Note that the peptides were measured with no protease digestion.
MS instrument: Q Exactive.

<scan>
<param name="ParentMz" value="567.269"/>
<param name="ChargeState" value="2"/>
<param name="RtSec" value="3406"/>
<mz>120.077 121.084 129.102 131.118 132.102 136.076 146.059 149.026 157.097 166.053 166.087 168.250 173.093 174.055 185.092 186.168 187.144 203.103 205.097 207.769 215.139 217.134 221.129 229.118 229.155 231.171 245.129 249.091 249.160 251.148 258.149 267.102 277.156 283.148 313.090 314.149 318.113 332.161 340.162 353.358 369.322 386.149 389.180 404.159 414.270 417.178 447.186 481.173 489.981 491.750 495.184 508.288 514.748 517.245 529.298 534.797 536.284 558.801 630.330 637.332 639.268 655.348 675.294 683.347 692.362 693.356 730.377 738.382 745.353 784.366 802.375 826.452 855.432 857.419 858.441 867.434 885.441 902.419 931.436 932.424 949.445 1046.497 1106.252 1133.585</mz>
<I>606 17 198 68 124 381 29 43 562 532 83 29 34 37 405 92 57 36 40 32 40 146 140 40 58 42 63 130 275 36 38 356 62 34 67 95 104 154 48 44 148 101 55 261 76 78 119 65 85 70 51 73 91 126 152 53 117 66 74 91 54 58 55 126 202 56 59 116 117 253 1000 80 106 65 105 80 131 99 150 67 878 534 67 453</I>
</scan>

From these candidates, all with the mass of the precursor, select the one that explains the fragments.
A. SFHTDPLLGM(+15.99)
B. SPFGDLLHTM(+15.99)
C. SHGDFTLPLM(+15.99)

Answer: B (SPFGDLLHTM(+15.99)). b and y ions that find a matching peak: 2 for A, 14 for B and 2 for C.

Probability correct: 0.99
Labelled peaks:
166.053 y1 +M(+15.99)
267.102 y2 +T
404.159 y3 +H
517.245 y4 +L
630.330 y5 +L
745.353 y6 +D
802.375 y7 +G
949.445 y8 +F
1046.497 y9 +P
185.092 b2 +SP
332.161 b3 +F
389.180 b4 +G
730.377 b7 +DLL
867.434 b8 +H
203.103 y2-CH4SO
249.091 y2-H2O
340.162 y3-CH4SO
386.149 y3-H2O
738.382 y7-CH4SO
784.366 y7-H2O
885.441 y8-CH4SO
931.436 y8-H2O
514.748 y9-H2O^2
314.149 b3-H2O
157.097 a2
205.097 internal FG
217.134 internal PF-CO
229.118 internal DL
245.129 internal PF
251.148 internal LH
417.178 internal PFGD